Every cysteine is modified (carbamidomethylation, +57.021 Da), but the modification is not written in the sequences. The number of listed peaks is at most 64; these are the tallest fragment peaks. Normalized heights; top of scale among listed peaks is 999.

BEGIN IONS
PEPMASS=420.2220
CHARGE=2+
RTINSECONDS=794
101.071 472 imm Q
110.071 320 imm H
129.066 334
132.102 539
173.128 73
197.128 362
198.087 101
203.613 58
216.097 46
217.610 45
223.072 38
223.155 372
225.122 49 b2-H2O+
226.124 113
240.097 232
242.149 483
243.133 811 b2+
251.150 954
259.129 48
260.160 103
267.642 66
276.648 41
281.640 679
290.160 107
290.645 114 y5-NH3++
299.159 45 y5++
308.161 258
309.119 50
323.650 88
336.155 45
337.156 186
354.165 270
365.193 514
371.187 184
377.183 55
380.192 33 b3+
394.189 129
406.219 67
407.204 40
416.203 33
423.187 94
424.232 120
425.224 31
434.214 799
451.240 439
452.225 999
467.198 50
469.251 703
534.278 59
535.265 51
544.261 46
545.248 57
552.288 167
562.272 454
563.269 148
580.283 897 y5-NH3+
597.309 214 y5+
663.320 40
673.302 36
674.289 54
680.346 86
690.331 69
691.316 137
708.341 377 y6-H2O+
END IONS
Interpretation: LEHQQGK
Confidence: 40%
Other candidates: none found
Neutral mass: 838.429 Da

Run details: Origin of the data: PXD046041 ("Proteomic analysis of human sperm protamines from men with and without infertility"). The origin of the sample is Homo sapiens. Recorded for this sample: material: sperm; extract: acid-extracted protamines, gel bands of protamine 1 and 2. Cleavage enzyme: trypsin. These spectra were measured on Orbitrap Fusion Lumos.